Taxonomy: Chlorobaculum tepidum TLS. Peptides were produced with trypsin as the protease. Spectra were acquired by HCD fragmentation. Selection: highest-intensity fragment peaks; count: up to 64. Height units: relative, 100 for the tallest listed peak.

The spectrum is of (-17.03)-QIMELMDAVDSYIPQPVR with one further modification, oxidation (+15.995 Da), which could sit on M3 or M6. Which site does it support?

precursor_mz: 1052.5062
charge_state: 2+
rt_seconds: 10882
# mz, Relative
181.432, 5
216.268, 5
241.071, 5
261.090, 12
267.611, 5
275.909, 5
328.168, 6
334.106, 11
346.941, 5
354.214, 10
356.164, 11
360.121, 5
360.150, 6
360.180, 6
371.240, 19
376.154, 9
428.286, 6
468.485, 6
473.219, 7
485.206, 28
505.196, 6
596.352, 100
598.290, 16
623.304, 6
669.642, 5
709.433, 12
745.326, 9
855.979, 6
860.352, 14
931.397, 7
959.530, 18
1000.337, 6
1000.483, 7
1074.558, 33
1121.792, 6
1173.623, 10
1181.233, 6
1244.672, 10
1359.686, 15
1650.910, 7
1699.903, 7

The assignment to M6 agrees with b3 at 356.164, b4 at 485.206 and b5 at 598.290, while the assignment to M3 does not. The position is M6, as in (-17.03)-QIMELM(+15.99)DAVDSYIPQPVR.

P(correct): 0.99
Ions assigned: 261.090 [internal ME]; 328.168 [a3]; 334.106 [internal M(+15.99)DA]; 354.214 [y3-NH3]; 356.164 [b3]; 371.240 [y3]; 376.154 [internal LM(+15.99)D]; 485.206 [b4]; 505.196 [internal ELM(+15.99)D]; 596.352 [y5]; 598.290 [b5]; 709.433 [y6]; 745.326 [b6]; 860.352 [b7]; 931.397 [b8]; 959.530 [y8]; 1074.558 [y9]; 1173.623 [y10]; 1244.672 [y11]; 1359.686 [y12]